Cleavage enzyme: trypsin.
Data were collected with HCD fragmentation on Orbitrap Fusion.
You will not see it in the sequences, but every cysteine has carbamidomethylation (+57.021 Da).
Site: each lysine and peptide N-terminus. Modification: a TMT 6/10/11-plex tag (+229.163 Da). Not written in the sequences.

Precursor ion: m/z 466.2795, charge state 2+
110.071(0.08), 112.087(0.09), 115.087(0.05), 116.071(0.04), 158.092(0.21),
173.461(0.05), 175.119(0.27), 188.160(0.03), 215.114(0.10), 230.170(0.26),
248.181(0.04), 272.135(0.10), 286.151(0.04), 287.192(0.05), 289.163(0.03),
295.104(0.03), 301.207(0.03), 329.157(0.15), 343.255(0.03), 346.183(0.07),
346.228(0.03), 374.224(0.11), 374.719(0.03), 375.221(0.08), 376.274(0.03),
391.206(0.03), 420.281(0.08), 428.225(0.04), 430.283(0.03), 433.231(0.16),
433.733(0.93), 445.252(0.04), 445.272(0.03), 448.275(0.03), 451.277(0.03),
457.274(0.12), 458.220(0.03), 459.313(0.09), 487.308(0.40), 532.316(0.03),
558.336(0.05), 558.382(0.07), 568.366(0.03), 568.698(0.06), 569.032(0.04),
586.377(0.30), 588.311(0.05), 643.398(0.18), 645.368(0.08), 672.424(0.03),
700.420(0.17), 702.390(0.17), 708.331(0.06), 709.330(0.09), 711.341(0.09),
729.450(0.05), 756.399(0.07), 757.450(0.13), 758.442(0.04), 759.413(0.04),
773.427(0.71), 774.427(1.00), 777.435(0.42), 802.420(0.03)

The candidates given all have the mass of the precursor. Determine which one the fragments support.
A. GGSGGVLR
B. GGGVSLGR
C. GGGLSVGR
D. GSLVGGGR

Candidate D: GSLVGGGR.

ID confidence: high, 99%
Interpreted peaks:
487.308	b(3)
586.377	b(4)
175.119	y(1)
230.170	intact tag
158.092	y(1)-NH3
643.398	b(5)
700.420	b(6)
329.157	y(4)-NH3
457.274	parent-H2O^2
374.224	b(2)
272.135	y(3)-NH3
215.114	y(2)-NH3
459.313	a(3)
112.087	imm R-NH3
645.368	y(7)
346.183	y(4)
558.382	a(4)
287.192	b(1)
558.336	y(6)
428.225	y(5)-NH3
445.252	y(5)
568.366	b(4)-H2O
289.163	y(3)
672.424	a(6)
346.228	a(2)